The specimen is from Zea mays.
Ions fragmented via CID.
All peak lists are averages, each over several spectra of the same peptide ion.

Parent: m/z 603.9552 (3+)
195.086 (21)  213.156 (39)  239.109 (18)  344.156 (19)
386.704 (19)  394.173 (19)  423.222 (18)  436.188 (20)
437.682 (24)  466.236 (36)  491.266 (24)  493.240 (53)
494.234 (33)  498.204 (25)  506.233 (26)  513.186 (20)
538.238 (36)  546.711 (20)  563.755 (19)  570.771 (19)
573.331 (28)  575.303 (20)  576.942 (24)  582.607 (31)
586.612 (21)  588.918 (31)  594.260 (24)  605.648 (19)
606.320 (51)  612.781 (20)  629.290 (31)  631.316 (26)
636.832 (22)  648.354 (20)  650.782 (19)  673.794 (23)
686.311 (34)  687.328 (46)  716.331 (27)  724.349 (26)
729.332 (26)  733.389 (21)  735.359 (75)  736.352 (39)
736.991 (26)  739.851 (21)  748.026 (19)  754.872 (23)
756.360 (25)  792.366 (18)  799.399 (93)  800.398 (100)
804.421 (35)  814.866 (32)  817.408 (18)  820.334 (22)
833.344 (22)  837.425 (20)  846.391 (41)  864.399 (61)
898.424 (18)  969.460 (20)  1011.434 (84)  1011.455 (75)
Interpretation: LHTNYGLM[Oxidation]EELVSC[Carbamidomethyl]K, 0.99
PTMs: oxidation on M8 and carbamidomethylation on C14
Molecular formula: C77H124N20O26S2
Calculated monoisotopic mass: 1808.8437 Da
Interpreted peaks: 394.173: y3 | 466.236: b4 | 493.240: y4 | 506.233: y8++ | 538.238: b9++ | 582.607: precursor-CH4SO+++ | 594.260: b10-NH3++ | 606.320: y5 | 629.290: b5 | 650.782: b11-NH3++ | 686.311: b6 | 735.359: y6 | 736.352: y6 isotope | 799.399: b7 | 846.391: y7-H2O | 864.399: y7 | 1011.455: y8